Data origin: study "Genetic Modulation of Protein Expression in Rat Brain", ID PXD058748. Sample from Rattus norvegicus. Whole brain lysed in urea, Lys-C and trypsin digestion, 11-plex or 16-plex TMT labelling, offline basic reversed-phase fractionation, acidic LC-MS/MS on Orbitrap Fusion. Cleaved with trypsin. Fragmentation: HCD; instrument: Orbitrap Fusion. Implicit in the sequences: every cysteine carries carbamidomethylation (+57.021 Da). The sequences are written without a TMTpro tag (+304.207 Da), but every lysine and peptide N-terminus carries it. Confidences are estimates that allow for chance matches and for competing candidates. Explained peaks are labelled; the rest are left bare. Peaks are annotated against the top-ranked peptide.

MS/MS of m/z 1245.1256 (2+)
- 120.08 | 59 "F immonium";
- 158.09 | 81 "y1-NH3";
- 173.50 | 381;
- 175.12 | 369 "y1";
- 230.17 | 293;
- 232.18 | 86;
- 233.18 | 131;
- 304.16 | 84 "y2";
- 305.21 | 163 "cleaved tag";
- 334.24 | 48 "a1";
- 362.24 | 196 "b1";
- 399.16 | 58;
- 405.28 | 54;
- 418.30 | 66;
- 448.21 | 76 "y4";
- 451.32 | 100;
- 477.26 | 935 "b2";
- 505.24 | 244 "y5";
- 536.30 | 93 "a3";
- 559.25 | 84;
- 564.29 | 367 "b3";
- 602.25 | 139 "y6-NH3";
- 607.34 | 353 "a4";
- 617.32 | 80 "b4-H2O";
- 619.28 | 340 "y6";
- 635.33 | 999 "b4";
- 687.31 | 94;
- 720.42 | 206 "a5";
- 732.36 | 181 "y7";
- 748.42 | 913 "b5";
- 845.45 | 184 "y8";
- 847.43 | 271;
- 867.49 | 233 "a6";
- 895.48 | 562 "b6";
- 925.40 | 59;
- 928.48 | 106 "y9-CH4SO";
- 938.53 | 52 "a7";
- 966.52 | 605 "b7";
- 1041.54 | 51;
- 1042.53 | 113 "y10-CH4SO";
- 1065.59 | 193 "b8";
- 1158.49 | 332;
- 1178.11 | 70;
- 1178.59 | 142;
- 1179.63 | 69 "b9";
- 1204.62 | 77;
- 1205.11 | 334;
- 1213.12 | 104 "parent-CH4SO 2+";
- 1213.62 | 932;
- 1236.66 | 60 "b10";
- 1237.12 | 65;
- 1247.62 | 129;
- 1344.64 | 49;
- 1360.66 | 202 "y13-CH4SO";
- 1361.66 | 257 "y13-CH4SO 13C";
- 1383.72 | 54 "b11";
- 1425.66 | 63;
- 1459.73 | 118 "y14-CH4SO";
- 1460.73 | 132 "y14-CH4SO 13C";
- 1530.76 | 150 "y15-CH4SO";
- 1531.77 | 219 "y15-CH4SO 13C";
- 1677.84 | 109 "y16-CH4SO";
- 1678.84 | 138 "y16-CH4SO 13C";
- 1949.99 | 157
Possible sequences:
#1 GDSALFAVNGFNM(ox)LINGGSER (very high)
Elemental formula: C101[13C]7H170N28[15N]2O35S
Calculated monoisotopic mass: 2488.2341 Da
Share of listed intensity explained: 70%
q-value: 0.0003
Residues the ladder does not order: N12-M13, G18-S19